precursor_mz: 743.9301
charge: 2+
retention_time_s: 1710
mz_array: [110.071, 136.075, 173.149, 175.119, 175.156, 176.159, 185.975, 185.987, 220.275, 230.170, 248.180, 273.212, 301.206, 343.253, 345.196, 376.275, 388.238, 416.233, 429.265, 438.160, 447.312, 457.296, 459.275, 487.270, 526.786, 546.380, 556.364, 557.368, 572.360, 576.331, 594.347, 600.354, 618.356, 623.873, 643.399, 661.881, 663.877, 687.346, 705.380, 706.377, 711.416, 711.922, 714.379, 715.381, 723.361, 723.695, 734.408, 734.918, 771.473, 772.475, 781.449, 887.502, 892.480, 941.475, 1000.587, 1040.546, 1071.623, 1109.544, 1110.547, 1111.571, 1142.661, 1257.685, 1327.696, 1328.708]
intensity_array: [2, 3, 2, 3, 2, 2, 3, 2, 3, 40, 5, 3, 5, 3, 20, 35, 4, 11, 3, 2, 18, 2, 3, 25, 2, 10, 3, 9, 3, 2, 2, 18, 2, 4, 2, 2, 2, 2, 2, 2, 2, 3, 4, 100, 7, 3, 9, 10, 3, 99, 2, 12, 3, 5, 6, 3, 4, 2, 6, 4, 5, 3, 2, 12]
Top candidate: [TMT6plex]-DAAIDPEVAK[TMT6plex] [very strong, 99%]
PTMs: a TMT 6/10/11-plex tag on the N-terminus and a TMT 6/10/11-plex tag on K10
Molecular formula: C60[13C]8H113N13[15N]2O21
Calculated monoisotopic mass: 1485.8445 Da
Precursor error: +0.8 ppm
Explained intensity: 75%
Bond coverage: 8 of 9
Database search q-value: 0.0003
Observed mass: 1485.846 Da
Peptide ends: one end was not made by the enzyme
Order not shown by the fragments: P6-E7
Fragment matches: tag ion (230.170) | b1 (345.196) | y1 (376.275) | a2 (388.238) | b2 (416.233) | y2 (447.312) | a3 (459.275) | b3 (487.270) | y3 (546.380) | a4 (572.360) | b4 (600.354) | b5 (715.381) | precursor-H2O^2+ (734.918) | y5 (772.475) | y6 (887.502) | b7 (941.475) | y7 (1000.587) | b8 (1040.546) | y8 (1071.623) | b9 (1111.571) | y9 (1142.661)

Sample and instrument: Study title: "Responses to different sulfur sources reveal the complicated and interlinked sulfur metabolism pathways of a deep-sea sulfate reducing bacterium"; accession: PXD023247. The biological source of the sample is Oceanidesulfovibrio marinus. Sample conditions: run type: fraction series; strain: CS1; material: cells. The protease here was trypsin. The peptide ions were fragmented by HCD; the mass spectrometer was Q Exactive Plus.